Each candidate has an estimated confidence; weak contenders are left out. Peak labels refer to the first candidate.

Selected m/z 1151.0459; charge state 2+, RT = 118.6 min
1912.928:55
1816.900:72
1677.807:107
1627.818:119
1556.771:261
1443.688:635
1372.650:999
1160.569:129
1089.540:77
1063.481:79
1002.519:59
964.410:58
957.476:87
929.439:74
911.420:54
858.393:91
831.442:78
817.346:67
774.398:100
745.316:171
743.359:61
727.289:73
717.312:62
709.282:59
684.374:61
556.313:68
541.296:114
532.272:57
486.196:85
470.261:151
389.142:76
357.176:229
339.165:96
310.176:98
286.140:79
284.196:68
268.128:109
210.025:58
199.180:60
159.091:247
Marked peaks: 159.09 immonium W; 268.13 internal PST-H2O; 286.14 internal PST; 310.18 y2; 357.18 internal PSTA; 389.14 b3; 470.26 internal PSTAI; 486.20 b4; 541.30 internal PSTAIA; 556.31 y4; 684.37 y5; 745.32 b7; 831.44 y6; 858.39 b8; 911.42 b9-H2O; 929.44 b9; 1002.52 y8; 1089.54 y9; 1160.57 y10; 1372.65 y12; 1443.69 y13; 1556.77 y14; 1627.82 y15; 1912.93 y18
Call: SDWPSTAIAPDASGNFQFVYK 99%
Modified residues: none | Formula: C106H149N25O33 | Precursor error: +1.0 ppm | Intensity explained: 78% | Protein: Chitin-binding protein CbpD (cbpD, Q9I589) | Protein positions: 104-124 | Order not shown by the fragments: S1-W3, S5-T6, P10-D11, G14-N15, F18-V19, Y20-K21

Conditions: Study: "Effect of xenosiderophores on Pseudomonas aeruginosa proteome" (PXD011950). The sample was obtained from Pseudomonas aeruginosa PAO1. Experimental condition: strain: PAO1; material: cell lysate; medium: iron-starvation medium. Proteins were cut into peptides with trypsin. For these measurements the instrument was Q Exactive.